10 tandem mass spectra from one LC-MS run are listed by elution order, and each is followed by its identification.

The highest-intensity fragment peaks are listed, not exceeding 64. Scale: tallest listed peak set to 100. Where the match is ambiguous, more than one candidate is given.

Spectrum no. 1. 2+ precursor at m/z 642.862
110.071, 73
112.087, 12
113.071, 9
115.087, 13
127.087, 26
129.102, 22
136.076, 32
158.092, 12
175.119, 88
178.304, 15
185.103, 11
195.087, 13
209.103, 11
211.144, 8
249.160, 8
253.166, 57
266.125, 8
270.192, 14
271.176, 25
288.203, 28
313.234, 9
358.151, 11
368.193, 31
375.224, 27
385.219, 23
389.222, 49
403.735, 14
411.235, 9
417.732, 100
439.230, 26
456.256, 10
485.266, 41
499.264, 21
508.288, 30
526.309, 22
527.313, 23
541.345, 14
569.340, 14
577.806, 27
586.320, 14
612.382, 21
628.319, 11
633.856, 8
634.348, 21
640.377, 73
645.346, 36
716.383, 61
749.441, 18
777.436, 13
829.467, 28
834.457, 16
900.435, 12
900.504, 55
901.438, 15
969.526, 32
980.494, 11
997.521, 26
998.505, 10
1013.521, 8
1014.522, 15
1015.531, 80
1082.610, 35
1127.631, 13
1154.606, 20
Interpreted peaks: 110.07 imm(H), 112.09 imm(R-NH3), 136.08 imm(Y), 158.09 y_1-NH3+, 175.12 y_1+, 195.09 internal-HG, 209.10 internal-AH, 253.17 b_2-NH3+, 266.13 internal-AHG, 270.19 b_2+, 271.18 y_2-NH3+, 288.20 y_2+, 358.15 internal-HGY, 368.19 b_3-NH3+, 385.22 b_3+, 389.22 b_7++, 417.73 b_8++, 439.23 b_4-NH3+, 456.26 b_4+, 499.26 b_9++, 508.29 y_4+, 541.35 a_5+, 569.34 b_5+, 577.81 y_10-NH3++, 586.32 y_10++, 612.38 a_6+, 628.32 y_5-NH3+, 633.86 precursor-H2O++, 634.35 precursor-NH3++, 640.38 b_6+, 645.35 y_5+, 716.38 y_6+, 749.44 a_7+, 777.44 b_7+, 829.47 y_7+, 834.46 b_8+, 900.50 y_8+, 969.53 a_9+, 980.49 b_9-NH3+, 997.52 b_9+, 998.51 y_9-NH3+, 1015.53 y_9+, 1154.61 y_10-NH3+
Assignment: IRDAIAHGYIR
Conf.: 0.99
Organism: Scylla paramamosain

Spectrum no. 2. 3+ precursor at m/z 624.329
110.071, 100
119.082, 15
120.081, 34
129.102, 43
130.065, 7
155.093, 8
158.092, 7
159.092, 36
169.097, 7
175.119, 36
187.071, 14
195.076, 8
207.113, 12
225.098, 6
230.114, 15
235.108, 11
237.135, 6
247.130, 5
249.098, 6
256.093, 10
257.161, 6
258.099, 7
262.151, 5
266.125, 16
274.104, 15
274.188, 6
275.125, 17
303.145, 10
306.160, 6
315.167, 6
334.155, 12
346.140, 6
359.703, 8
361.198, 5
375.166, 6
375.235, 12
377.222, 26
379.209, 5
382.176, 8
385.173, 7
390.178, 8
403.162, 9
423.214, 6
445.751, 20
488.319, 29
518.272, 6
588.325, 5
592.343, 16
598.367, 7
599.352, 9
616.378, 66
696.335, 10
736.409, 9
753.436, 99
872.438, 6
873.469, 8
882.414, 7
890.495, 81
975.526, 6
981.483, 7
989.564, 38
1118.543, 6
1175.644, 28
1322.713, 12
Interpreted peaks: 110.07 imm(H), 120.08 imm(F), 158.09 y_1-NH3+, 159.09 imm(W), 169.10 b_2-NH3+, 175.12 y_1+, 187.07 internal-GE, 207.11 internal-SF-CO, 235.11 internal-SF, 237.14 internal-VH, 247.13 internal-HH-CO, 256.09 internal-GES-H2O, 257.16 y_2-NH3+, 266.13 internal-HQ, 274.10 internal-GES, 274.19 y_2+, 275.13 internal-HH, 306.16 internal-FW-CO, 315.17 b_3+, 334.16 internal-FW, 375.24 y_3+, 377.22 y_6++, 379.21 internal-HQL, 382.18 internal-SFF, 385.17 b_4-NH3+, 423.21 internal-WVH, 445.75 y_7++, 488.32 y_4+, 588.33 y_9++, 598.37 y_5-H2O+, 599.35 y_5-NH3+, 616.38 y_5+, 696.34 b_6+, 736.41 y_6-NH3+, 753.44 y_6+, 873.47 y_7-NH3+, 882.41 b_7+, 890.50 y_7+, 981.48 b_8+, 989.56 y_8+, 1118.54 b_9+, 1175.64 y_9+, 1322.71 y_10+
Assignment: KGESFFWVHHQLTVR
Conf.: 0.99

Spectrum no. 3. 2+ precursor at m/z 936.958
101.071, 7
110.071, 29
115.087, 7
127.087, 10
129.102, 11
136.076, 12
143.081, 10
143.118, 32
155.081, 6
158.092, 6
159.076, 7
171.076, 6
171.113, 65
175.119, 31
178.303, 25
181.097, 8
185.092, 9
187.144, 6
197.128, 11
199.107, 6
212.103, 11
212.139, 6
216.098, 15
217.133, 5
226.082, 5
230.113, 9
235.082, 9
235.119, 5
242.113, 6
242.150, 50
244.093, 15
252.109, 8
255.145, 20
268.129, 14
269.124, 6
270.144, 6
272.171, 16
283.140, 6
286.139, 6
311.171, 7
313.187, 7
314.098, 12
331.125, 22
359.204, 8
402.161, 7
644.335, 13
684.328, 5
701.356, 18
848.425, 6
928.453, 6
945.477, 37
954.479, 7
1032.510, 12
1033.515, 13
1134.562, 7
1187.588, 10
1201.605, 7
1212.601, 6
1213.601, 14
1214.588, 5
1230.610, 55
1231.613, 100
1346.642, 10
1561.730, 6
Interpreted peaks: 101.07 imm(Q), 115.09 internal-AA-CO, 127.09 internal-GP-CO, 143.08 internal-AA, 143.12 a_2+, 155.08 internal-GP, 158.09 y_1-NH3+, 159.08 internal-AS, 171.11 b_2+, 175.12 y_1+, 181.10 internal-PT-H2O, 185.09 internal-SP, 199.11 internal-PT, 212.10 internal-AAS-H2O, 216.10 internal-SQ, 230.11 internal-AAS, 242.11 internal-GPS, 242.15 b_3+, 244.09 internal-QD, 255.15 y_2-NH3+, 268.13 internal-PTS-H2O, 272.17 y_2+, 286.14 internal-PTS, 313.19 b_4+, 331.13 internal-SQD, 359.20 y_3+, 402.16 internal-ASQD, 644.34 y_6+, 684.33 y_7-NH3+, 701.36 y_7+, 848.43 y_8+, 945.48 y_9+, 1032.51 y_10+, 1033.52 y_10+ 13C, 1212.60 y_12-H2O+, 1230.61 y_12+
Assignment: AVAASQDPTSPFGPSTSPR
Conf.: 0.99
Organism: Scylla paramamosain

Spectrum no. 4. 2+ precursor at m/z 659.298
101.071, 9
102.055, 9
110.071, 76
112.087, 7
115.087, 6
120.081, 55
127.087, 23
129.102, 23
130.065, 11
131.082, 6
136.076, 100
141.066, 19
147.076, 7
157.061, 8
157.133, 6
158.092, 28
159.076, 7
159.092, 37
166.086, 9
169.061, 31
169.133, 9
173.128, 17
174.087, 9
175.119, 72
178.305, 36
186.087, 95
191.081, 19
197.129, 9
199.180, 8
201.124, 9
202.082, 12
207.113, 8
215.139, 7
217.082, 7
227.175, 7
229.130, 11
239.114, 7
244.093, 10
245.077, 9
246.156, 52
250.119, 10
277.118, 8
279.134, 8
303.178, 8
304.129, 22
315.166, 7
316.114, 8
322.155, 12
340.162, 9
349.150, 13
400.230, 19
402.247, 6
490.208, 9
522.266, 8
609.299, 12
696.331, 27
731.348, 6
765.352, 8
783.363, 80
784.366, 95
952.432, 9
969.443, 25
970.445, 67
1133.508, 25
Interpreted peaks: 102.06 imm(E), 112.09 imm(R-NH3), 120.08 imm(F), 136.08 imm(Y), 158.09 a_2+, 159.09 imm(W), 169.06 b_2-NH3+, 175.12 y_1+, 186.09 b_2+, 229.13 y_2-NH3+, 246.16 y_2+, 277.12 internal-FE, 349.15 b_3+, 522.27 y_4+, 609.30 y_5+, 696.33 y_6+, 765.35 y_7-H2O+, 783.36 y_7+, 969.44 y_8+
Assignment: ANYWSSSFEAR
Conf.: 0.99
Organism: Scylla paramamosain

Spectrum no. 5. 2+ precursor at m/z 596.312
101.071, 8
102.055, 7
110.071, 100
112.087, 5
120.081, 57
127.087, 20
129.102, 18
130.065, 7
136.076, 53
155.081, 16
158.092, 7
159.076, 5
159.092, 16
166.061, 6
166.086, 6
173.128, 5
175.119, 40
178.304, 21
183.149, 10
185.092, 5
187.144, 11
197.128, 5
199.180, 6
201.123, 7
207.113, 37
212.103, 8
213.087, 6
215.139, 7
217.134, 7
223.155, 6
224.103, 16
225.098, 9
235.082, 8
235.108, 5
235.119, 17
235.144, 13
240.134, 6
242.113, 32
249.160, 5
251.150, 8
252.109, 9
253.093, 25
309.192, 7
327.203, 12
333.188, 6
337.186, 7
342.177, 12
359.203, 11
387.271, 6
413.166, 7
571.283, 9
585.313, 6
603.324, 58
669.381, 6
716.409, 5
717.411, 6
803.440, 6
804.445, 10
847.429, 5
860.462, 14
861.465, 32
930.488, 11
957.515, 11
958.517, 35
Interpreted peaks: 112.09 imm(R-NH3), 120.08 imm(F), 158.09 y_1-NH3+, 175.12 y_1+, 207.11 a_2+, 224.10 internal-PGS-H2O, 235.11 b_2+, 242.11 internal-PGS, 342.18 y_3-NH3+, 359.20 y_3+, 571.28 b_6-H2O+, 585.31 y_5-H2O+, 603.32 y_5+, 716.41 y_6+, 803.44 y_7+, 860.46 y_8+, 957.52 y_9+
Assignment: SFPGSLPFPSR
Conf.: 0.99

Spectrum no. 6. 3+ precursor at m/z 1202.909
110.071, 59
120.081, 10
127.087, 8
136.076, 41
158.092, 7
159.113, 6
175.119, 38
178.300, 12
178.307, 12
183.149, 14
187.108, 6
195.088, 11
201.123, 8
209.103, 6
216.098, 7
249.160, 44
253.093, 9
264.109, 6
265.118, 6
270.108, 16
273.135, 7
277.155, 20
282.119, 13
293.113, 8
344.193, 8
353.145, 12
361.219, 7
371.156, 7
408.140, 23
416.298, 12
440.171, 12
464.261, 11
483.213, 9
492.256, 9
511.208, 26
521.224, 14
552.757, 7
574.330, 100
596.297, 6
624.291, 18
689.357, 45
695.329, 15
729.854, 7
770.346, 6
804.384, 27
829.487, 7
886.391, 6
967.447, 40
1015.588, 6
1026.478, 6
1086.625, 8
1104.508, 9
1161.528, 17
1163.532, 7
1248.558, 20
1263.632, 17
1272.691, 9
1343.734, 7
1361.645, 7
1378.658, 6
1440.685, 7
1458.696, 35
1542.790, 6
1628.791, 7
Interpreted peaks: 110.07 imm(H), 120.08 imm(F), 136.08 imm(Y), 158.09 y_1-NH3+, 159.11 internal-VS-CO, 175.12 y_1+, 187.11 internal-VS, 195.09 internal-GH, 201.12 internal-SL, 216.10 internal-QS, 249.16 a_2+, 253.09 internal-HD, 264.11 internal-SGH-H2O, 265.12 internal-YE-CO, 277.16 b_2+, 282.12 internal-SGH, 293.11 internal-YE, 344.19 y_3-NH3+, 361.22 y_3+, 408.14 internal-YED, 492.26 internal-PLSGH, 521.22 b_4+, 552.76 y_10++, 574.33 y_6+, 689.36 y_7+, 729.85 y_14++, 804.38 y_8+, 886.39 b_7+, 967.45 y_9+, 1104.51 y_10+, 1161.53 y_11+, 1248.56 y_12+, 1361.65 y_13+, 1440.69 b_12-NH3+, 1458.70 y_14+
Assignment: IYEDIHDSRLQSLSQTFDPLSGHYDDGGVSVR
Conf.: 0.90
Organism: Scylla paramamosain

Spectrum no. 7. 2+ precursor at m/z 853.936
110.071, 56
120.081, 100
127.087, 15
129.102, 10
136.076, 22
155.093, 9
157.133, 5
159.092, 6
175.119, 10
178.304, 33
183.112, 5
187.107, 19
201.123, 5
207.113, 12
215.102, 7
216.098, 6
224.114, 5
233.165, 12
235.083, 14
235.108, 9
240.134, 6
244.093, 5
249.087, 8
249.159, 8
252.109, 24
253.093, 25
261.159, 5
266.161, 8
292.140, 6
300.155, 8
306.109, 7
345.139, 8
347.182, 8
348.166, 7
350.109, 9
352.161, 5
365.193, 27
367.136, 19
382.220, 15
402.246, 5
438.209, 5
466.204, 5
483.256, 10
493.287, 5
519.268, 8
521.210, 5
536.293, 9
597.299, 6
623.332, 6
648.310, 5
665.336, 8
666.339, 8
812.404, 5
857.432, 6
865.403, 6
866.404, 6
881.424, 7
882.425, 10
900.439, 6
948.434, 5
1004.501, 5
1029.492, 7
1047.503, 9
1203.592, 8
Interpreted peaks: 136.08 imm(Y), 159.09 imm(W), 175.12 y_1+, 249.16 a_2+, 466.20 y_8-NH3++, 521.21 y_4+, 948.43 y_8+, 1029.49 y_9-H2O+, 1047.50 y_9+, 1203.59 y_11+
Assignment: YIQVGVVAWGIEC[+57.0215]GR
Conf.: 0.90
Organism: Scylla paramamosain

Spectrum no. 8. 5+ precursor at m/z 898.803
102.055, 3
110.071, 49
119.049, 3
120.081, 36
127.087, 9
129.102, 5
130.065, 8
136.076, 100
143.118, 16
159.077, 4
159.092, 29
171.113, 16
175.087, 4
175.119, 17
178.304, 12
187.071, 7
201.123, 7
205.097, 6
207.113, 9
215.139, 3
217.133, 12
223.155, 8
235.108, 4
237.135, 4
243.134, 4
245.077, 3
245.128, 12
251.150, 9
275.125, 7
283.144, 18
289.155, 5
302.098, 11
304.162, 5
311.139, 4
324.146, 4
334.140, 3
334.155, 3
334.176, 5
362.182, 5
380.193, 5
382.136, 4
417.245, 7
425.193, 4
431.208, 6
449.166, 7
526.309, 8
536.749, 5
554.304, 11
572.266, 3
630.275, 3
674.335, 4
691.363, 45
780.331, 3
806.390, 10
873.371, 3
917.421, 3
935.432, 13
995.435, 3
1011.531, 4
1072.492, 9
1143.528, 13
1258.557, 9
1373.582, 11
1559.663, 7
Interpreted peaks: 102.06 imm(E), 110.07 imm(H), 120.08 imm(F), 136.08 imm(Y), 143.12 a_2+, 159.08 internal-GE-CO, 159.09 imm(W), 171.11 b_2+, 175.12 y_1+, 187.07 internal-GE, 201.12 internal-VT, 205.10 internal-FG, 207.11 internal-AY-CO, 215.14 internal-LE-CO, 217.13 internal-FP-CO, 223.16 internal-HL-CO, 235.11 internal-AY, 237.14 internal-HV, 243.13 internal-LE, 245.08 internal-ED, 245.13 internal-FP, 251.15 internal-HL, 275.13 internal-HH, 283.14 internal-YF-CO, 302.10 internal-GED, 304.16 y_2+, 311.14 internal-YF, 324.15 internal-WH, 334.14 internal-FGE, 334.16 internal-FW, 334.18 b_3+, 362.18 internal-HLE-H2O, 380.19 internal-HLE, 382.14 internal-HED, 417.25 y_3+, 425.19 internal-TWH, 431.21 internal-PFW, 449.17 internal-FGED, 536.75 y_8++, 554.30 y_4+, 572.27 y_9++, 674.34 y_5-NH3+, 691.36 y_5+, 780.33 y_12++, 806.39 y_6+, 873.37 y_13++, 917.42 y_7-H2O+, 935.43 y_7+, 995.44 y_15++, 1072.49 y_8+, 1143.53 y_9+, 1258.56 y_10+, 1373.58 y_11+, 1559.66 y_12+
Assignment: VAYFGEDIGM[+15.9949]NTHHVTWHLEFPFWWDDAHEDHHIER
Conf.: 0.90

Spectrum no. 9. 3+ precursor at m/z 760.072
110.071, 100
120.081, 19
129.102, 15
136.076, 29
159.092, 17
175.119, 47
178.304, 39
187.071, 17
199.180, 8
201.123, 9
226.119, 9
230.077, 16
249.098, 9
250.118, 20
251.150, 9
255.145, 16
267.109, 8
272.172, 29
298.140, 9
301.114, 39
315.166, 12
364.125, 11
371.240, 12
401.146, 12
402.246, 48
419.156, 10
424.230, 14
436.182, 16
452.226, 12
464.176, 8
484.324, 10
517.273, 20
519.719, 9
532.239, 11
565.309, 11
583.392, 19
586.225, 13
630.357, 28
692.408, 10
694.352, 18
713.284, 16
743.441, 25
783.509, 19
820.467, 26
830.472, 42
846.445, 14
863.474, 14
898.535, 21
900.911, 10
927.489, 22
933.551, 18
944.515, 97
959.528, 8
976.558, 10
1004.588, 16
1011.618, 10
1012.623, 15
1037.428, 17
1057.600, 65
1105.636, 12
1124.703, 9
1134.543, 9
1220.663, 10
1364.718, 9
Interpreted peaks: 110.07 imm(H), 175.12 y_1+, 255.15 y_2-NH3+, 272.17 y_2+, 371.24 y_3+, 484.32 y_4+, 583.39 y_5+, 713.28 b_7+, 783.51 y_7+, 898.54 y_8+, 1011.62 y_9+, 1037.43 b_11-H2O+, 1124.70 y_10+
Assignment: SNAHTDSPSASVLIDSIVLVPR
Conf.: 0.90
Organism: Scylla paramamosain
Looks chimeric with: ADNYLNSLIDNIR, charge 2, m/z 760.89; its peaks: 187.07 b_2+, 301.11 b_3+, 402.25 y_3+, 464.18 b_4+, 517.27 y_4+, 630.36 y_5+, 743.44 y_6+, 830.47 y_7+, 944.52 y_8+, 1057.60 y_9+, 1220.66 y_10+

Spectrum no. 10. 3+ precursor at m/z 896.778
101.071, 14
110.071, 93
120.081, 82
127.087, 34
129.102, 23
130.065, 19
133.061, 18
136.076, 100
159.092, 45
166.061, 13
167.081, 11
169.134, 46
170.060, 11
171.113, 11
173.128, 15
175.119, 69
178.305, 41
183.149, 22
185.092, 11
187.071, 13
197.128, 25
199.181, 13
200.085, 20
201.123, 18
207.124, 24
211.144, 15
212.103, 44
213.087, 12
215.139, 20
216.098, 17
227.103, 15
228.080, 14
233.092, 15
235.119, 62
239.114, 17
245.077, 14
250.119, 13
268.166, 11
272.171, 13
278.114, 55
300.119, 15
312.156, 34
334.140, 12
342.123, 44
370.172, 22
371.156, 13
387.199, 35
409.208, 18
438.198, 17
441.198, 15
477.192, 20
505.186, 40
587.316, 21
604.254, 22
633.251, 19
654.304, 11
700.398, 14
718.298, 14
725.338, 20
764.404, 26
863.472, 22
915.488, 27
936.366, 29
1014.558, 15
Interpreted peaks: 120.08 imm(F), 136.08 imm(Y), 175.12 y_1+, 250.12 a_2+, 278.11 b_2+, 300.12 internal-PSD, 312.16 internal-VPD, 334.14 internal-DAF, 370.17 y_3-NH3+, 371.16 internal-PSDA, 387.20 y_3+, 438.20 internal-PNPE, 587.32 y_5+, 633.25 internal-PSDAFD, 700.40 y_6+, 915.49 y_8+, 1014.56 y_9+
Assignment: YNIPNPEPSDAFDLTVNTITVPDR
Conf.: 0.90
Organism: Scylla paramamosain

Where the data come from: The sample is from Scylla paramamosain. Enzyme used for proteolysis: trypsin. MS/MS on Orbitrap Fusion Lumos, fragmentation by HCD.